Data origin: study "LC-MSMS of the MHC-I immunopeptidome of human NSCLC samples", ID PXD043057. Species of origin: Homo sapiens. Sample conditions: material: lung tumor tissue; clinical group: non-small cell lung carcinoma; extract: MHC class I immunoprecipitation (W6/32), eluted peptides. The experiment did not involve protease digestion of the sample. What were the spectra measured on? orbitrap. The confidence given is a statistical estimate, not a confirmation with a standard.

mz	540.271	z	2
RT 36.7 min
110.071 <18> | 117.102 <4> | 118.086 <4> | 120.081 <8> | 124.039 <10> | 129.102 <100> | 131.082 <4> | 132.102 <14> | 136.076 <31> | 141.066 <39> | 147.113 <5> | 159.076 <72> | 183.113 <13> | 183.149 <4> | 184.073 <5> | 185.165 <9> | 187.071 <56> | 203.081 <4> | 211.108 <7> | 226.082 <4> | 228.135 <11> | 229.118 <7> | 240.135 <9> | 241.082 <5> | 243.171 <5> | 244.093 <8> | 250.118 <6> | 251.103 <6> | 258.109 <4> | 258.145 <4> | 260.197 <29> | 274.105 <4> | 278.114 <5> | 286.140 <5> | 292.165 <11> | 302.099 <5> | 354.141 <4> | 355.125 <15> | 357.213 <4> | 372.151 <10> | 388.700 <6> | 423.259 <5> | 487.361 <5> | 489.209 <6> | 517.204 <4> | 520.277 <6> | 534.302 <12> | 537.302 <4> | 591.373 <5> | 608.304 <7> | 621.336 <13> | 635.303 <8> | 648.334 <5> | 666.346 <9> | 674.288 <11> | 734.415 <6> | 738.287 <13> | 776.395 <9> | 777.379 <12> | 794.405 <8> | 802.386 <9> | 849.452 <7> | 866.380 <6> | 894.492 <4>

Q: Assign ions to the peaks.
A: 132.102 -> y1 +L; 260.197 -> y2 +K; 423.259 -> y3 +Y; 537.302 -> y4 +N; 666.346 -> y5 +E; 794.405 -> y6 +Q; 187.071 -> b2 +GE; 286.140 -> b3 +V; 243.171 -> y2-NH3; 520.277 -> y4-NH3; 648.334 -> y5-H2O; 776.395 -> y6-H2O; 777.379 -> y6-NH3; 388.700 -> y6-H2O²⁺; 159.076 -> a2; 258.145 -> a3; 354.141 -> QEN-H2O internal; 372.151 -> QEN internal; 136.076 -> immonium Y

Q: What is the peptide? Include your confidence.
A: GEVQENYKL 0.99

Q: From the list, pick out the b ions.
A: b2 and b3.

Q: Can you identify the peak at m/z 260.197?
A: At m/z 260.197: y2, corresponding to the last 2 residues (KL), charge 1+.